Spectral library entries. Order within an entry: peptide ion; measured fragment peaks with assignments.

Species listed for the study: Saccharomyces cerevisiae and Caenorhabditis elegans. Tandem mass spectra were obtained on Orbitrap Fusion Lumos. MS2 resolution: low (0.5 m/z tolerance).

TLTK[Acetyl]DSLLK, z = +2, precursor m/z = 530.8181
129.14 312 y1-18
130.09 226
132.10 118
142.11 286
147.11 336 y1
157.09 501
158.06 97
159.09 227
169.11 174
171.05 103
175.14 281
185.06 168
187.15 999 a2
197.09 300 b2-18
201.15 100
215.19 398 b2
243.13 99 y2-17
246.13 256
248.07 151
258.12 98
260.19 317 y2
270.12 357
271.10 119
280.21 232
284.15 189
288.18 545 a3
289.16 260
298.14 459 b3-18
299.17 112
303.21 96
316.13 135 b3
317.17 104
335.18 348
361.16 130
369.24 115
372.92 276
381.17 112
385.24 176
387.17 106
388.21 98
414.52 156
432.26 118
456.45 328
459.07 159
460.02 173
485.20 403
486.22 125
513.18 149
543.26 109
560.36 109
563.24 369
632.40 490
633.36 187
647.34 334
648.30 124
676.34 268
744.41 634
745.41 519 y6
746.35 169 y6 13C
791.38 393
846.49 629 y7
847.50 305 y7 13C
947.64 224
948.56 162
Estimated confidence: 99%